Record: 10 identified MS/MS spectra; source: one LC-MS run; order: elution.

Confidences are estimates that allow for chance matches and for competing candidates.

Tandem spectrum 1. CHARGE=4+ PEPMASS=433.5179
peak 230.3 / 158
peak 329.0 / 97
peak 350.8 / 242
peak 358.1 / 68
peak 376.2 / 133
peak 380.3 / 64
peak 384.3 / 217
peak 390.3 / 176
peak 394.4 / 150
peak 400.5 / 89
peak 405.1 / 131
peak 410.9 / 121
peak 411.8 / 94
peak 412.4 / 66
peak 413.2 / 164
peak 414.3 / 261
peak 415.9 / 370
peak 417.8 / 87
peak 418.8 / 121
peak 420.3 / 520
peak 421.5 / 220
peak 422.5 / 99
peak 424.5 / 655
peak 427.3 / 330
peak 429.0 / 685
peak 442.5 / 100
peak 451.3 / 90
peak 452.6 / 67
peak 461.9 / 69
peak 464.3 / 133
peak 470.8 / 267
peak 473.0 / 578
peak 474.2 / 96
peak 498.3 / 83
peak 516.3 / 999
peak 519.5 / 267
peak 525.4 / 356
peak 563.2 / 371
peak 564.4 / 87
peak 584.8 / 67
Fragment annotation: 516.3 (y5^2+) | 429.0 (parent-18^4+) | 473.0 (y4^2+) | 420.3 (b7^3+) | 563.2 (b3) | 415.9 (y3^2+) | 350.8 (b4^2+) | 394.4 (b5^2+) | 376.2 (y1) | 451.3 (b6^2+) | 564.4 (b3 M+1) | 358.1 (y1-18) | 584.8 (y6^2+) | 452.6 (b8^3+)
Peptide call: (tmt)-AYVHSNK(tmt)PK(tmt) [0.99]
Theoretical neutral mass: 1730.0448 Da
Matched intensity: 49%

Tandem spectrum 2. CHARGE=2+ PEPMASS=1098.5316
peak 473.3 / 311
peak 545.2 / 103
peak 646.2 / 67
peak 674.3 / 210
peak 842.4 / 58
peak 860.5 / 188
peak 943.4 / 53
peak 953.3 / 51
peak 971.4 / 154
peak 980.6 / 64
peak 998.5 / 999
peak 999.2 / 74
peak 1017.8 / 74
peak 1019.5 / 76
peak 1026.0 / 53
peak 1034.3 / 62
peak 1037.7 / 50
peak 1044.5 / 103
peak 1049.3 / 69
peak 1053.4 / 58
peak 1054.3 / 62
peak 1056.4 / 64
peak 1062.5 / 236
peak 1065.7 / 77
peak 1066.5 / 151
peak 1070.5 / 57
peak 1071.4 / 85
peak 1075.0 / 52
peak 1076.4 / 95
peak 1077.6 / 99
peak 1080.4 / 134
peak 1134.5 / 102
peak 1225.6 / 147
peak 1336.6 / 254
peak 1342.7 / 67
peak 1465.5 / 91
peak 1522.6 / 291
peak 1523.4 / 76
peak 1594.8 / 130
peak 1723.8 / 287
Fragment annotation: 473.3 (y2) | 1522.6 (y11) | 1723.8 (b13) | 1336.6 (b10) | 1062.5 (y7) | 674.3 (b4) | 860.5 (y5) | 971.4 (b7) | 1225.6 (y8) | 1594.8 (b12) | 1044.5 (y7-18) | 545.2 (b3) | 1134.5 (b8) | 1523.4 (y11 M+1) | 646.2 (a4) | 842.4 (y5-18) | 943.4 (a7) | 953.3 (b7-18)
Peptide call: (tmt)-EGEEPTVYSDEEEPK(tmt) [0.99]
Theoretical neutral mass: 2195.0523 Da
Matched intensity: 52%

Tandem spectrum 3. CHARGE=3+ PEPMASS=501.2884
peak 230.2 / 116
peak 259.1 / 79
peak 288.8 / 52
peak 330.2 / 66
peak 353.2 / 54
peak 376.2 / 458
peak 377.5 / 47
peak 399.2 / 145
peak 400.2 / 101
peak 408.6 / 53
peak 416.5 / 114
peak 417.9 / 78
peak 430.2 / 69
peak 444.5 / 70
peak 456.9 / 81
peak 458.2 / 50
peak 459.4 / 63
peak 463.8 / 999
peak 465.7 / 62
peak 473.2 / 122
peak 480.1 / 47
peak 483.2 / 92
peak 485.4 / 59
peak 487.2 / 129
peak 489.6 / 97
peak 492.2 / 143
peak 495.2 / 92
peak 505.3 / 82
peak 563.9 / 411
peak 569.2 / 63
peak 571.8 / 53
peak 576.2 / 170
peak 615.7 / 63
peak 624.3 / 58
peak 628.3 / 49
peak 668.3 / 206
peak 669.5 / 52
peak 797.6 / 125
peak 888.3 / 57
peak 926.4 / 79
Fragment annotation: 463.8 (b6^2+) | 376.2 (y1) | 563.9 (b8^2+) | 668.3 (b4) | 576.2 (y3) | 399.2 (b5^2+) | 487.2 (y2-18) | 495.2 (parent-18^3+) | 505.3 (y2) | 926.4 (b6) | 417.9 (y5^2+) | 569.2 (b3) | 353.2 (y4^2+) | 288.8 (y3^2+) | 458.2 (y6-18^2+)
Peptide call: (tmt)-EPLVEEAEK(tmt) [0.99]
Theoretical neutral mass: 1500.8441 Da
Matched intensity: 61%

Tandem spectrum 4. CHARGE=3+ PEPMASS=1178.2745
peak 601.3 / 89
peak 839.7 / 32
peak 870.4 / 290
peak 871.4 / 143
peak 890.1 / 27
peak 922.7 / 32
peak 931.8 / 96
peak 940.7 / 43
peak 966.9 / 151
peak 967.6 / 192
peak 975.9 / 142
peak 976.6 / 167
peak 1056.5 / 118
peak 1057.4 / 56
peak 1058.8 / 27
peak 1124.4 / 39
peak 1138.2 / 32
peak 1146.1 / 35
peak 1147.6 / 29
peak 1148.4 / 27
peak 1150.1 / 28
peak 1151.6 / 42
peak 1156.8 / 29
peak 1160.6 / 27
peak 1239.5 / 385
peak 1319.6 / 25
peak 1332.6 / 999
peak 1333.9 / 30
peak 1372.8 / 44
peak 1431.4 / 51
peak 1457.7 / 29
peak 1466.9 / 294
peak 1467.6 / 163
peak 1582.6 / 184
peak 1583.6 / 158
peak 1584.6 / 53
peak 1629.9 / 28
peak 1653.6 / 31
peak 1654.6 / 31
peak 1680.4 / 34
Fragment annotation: 1332.6 (b23^2+) | 1239.5 (b22^2+) | 1466.9 (b26^2+) | 870.4 (y8) | 1582.6 (y14) | 1467.6 (y13-18) | 1583.6 (y14 M+1) | 966.9 (b17-18^2+) | 871.4 (y8 M+1) | 975.9 (b17^2+) | 1056.5 (y9) | 931.8 (b16-18^2+ or b16-17^2+) | 601.3 (y5) | 1057.4 (y9 M+1) | 1431.4 (b25^2+) | 940.7 (b16^2+) | 839.7 (b14^2+) | 1654.6 (y15 M+1) | 1653.6 (y15) | 1457.7 (b26-18^2+) | 890.1 (b15^2+) | 1319.6 (b11)
Peptide call: (tmt)-HSAPSLLEAALTQETTAPDSQVWPTAPDITR [0.90]
Theoretical neutral mass: 3531.8048 Da
Matched intensity: 80%

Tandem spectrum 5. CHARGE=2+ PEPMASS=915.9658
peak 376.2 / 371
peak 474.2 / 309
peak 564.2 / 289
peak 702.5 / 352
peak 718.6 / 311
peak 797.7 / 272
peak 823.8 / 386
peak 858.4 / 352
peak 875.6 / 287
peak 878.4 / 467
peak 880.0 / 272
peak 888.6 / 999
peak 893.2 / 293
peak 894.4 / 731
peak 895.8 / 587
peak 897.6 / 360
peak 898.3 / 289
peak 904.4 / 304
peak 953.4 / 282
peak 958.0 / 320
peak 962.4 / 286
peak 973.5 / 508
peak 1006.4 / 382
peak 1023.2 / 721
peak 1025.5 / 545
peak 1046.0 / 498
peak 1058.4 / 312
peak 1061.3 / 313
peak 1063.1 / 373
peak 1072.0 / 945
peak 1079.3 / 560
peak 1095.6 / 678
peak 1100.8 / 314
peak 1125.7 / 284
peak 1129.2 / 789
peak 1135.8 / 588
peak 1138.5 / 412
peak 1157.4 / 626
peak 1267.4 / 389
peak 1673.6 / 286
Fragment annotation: 1157.4 (y9) | 1025.5 (b7) | 878.4 (b6) | 1138.5 (b8) | 1267.4 (b9) | 474.2 (b2) | 564.2 (y4) | 953.4 (y7)
Peptide call: (tmt)-DESLGFFIENQFR [0.99]
Theoretical neutral mass: 1829.9151 Da
Matched intensity: 19%

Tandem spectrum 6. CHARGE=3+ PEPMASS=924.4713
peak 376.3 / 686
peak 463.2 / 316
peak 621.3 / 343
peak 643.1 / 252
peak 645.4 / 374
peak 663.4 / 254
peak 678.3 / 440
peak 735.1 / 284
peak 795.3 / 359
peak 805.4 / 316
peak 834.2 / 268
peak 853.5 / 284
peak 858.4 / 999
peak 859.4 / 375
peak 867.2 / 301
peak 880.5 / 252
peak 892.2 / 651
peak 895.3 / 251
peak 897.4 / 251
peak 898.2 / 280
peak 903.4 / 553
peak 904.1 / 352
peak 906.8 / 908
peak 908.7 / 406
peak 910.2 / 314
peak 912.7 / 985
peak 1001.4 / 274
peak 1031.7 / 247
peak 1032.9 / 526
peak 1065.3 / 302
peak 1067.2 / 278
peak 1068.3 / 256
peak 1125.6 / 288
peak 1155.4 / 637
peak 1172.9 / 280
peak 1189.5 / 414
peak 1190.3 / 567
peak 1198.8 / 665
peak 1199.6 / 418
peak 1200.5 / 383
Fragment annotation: 858.4 (b5) | 376.3 (y1) | 1198.8 (b20^2+) | 1155.4 (b19^2+) | 1032.9 (b16^2+) | 678.3 (b10^2+) | 1189.5 (b20-18^2+) | 908.7 (y15^2+) | 859.4 (b5 M+1) | 795.3 (y6) | 621.3 (y4) | 463.2 (y2) | 735.1 (b11^2+ or y12-18^2+)
Peptide call: (tmt)-LWSEIPSEIAIDDYDSSGTSK(tmt) [0.90]
Theoretical neutral mass: 2770.3955 Da
Matched intensity: 39%

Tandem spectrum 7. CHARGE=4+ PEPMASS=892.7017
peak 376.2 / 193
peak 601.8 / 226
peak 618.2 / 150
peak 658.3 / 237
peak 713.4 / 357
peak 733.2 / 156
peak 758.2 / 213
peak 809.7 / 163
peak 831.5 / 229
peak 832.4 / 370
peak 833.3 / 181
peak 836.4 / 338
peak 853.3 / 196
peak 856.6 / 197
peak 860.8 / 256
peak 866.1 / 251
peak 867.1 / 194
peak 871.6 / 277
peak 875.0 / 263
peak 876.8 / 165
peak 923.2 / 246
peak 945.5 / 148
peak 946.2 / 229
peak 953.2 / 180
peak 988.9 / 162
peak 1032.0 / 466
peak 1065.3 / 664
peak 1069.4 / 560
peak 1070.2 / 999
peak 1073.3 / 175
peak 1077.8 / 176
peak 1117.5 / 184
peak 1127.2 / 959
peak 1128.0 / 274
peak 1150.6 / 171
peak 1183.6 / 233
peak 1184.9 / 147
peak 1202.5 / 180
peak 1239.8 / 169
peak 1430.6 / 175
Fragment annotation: 1127.2 (y15^2+) | 1069.4 (y14^2+) | 832.4 (y17^3+) | 713.4 (y14^3+) | 871.6 (y10^2+) | 1183.6 (y16^2+) | 758.2 (b5) | 376.2 (y1) | 1202.5 (b9) | 1430.6 (b11) | 1073.3 (b8) | 733.2 (y4)
Peptide call: (tmt)-EGNEVEGEELDPLDAYMEEVK(tmt)EEVK(tmt) [0.90]
Theoretical neutral mass: 3566.7794 Da
Matched intensity: 35%

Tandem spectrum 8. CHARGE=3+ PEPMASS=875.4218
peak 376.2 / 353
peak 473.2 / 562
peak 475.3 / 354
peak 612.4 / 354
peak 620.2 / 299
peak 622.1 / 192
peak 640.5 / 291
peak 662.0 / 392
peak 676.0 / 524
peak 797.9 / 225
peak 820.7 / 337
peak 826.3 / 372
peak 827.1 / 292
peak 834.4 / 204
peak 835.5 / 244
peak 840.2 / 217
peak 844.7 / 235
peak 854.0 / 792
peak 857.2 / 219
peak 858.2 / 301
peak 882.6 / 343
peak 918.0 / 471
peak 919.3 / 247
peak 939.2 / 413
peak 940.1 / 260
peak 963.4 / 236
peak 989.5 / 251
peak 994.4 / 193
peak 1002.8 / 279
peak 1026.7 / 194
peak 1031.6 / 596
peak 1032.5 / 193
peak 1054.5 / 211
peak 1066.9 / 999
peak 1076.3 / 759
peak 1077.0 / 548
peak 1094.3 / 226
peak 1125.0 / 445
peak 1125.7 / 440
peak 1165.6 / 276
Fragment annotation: 854.0 (b15^2+) | 1031.6 (y10 or b19^2+) | 676.0 (b12^2+) | 1125.7 (b21^2+) | 939.2 (b17^2+) | 882.6 (b16^2+) | 620.2 (y6) | 640.5 (b11^2+) | 1002.8 (b18^2+) | 1165.6 (b9) | 963.4 (b7) | 1094.3 (b8) | 834.4 (b6)
Peptide call: (tmt)-LSFDAAEMAGGAQDLGLQGMGNLE [0.90]
Theoretical neutral mass: 2623.2461 Da
Matched intensity: 34%

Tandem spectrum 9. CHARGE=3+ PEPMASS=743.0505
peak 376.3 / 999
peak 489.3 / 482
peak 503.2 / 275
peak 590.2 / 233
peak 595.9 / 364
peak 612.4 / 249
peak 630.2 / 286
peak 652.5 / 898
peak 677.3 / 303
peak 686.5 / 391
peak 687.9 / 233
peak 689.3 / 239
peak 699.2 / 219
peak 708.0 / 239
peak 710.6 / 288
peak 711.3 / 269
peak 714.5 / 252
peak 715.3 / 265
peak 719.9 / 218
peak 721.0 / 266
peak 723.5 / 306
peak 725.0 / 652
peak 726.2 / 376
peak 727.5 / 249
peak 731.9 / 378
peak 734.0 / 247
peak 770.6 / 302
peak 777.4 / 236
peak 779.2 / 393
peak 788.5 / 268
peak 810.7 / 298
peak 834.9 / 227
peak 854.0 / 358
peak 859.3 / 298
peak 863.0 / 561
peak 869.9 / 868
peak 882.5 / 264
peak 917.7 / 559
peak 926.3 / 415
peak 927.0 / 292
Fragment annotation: 376.3 (y1) | 652.5 (y3) | 869.9 (b15^2+) | 863.0 (y13^2+) | 489.3 (y2) | 926.3 (b16^2+) | 503.2 (b4) | 788.5 (b14^2+) | 882.5 (y5) | 590.2 (b5)
Peptide call: (ac)-AM(ox)ELSDANLQTLTEYLK(tmt) [0.99]
Theoretical neutral mass: 2226.1293 Da
Matched intensity: 36%

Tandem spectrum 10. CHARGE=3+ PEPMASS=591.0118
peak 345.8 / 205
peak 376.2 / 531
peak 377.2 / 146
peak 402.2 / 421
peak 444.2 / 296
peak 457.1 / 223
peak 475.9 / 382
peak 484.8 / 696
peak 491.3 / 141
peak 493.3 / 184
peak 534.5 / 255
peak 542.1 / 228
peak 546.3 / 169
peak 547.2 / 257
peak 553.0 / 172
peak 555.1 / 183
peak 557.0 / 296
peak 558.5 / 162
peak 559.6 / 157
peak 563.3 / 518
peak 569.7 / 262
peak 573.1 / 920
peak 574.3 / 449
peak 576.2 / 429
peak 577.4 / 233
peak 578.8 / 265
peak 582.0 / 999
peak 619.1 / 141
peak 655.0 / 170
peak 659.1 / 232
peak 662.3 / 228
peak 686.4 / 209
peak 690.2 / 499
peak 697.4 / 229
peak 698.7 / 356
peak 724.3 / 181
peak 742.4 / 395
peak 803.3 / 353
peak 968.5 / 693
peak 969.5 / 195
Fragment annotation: 484.8 (y8^2+) | 968.5 (y8) | 690.2 (b4) | 742.4 (b11^2+) | 803.3 (b5) | 557.0 (b8^2+) | 444.2 (a2) | 659.1 (y5) | 662.3 (a4) | 969.5 (y8 M+1) | 619.1 (b3) | 491.3 (b7-18^2+)
Peptide call: (tmt)-ELM(ox)ALPVLEELLR [0.90]
Theoretical neutral mass: 1770.0164 Da
Matched intensity: 32%

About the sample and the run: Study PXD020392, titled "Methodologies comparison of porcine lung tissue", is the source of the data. Material from Sus scrofa domesticus was analysed. Sample details: material: lung tissue; tmt mix: control and hydrogen sulfide inhalation lung samples; fraction: fraction 4. Protease used: trypsin. Setup: Orbitrap Fusion Lumos, CID. MS2 resolution: low (0.5 m/z tolerance).